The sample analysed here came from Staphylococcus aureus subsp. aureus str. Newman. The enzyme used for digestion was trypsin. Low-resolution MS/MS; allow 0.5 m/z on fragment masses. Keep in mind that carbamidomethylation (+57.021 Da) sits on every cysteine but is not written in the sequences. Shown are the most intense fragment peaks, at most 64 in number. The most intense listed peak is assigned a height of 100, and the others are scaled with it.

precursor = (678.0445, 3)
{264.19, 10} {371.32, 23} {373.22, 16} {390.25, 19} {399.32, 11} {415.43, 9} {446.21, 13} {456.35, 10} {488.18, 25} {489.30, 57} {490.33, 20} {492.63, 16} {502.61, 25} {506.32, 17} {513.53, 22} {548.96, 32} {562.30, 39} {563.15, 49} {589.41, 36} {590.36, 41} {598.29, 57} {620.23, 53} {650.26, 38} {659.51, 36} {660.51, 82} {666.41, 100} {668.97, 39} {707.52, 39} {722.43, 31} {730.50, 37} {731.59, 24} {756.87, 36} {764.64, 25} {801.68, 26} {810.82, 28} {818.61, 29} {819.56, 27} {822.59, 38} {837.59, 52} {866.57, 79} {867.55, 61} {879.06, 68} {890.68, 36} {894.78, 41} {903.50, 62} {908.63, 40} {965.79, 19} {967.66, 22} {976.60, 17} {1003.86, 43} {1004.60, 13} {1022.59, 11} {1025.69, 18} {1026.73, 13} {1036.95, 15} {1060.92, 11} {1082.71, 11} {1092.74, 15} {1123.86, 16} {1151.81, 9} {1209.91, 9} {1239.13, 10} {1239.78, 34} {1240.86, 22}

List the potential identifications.
VRENNIAIDVAFTSLLTR
ID confidence: very high

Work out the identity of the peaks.
b16^2+ 879.06
b11^2+ 598.29
y7 837.59
b10^2+ 563.15
y8 908.63
y10^2+ 562.30
b15^2+ 822.59
y5 589.41
b13^2+ 722.43
y4 502.61
y3-H2O 371.32
b9^2+ 513.53
b9 1025.69
b9 13C 1026.73
b7^2+ 399.32

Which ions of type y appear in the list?
y4, y5, y7, y8 and y10.

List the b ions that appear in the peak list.
b7, b9, b10, b11, b13, b15 and b16.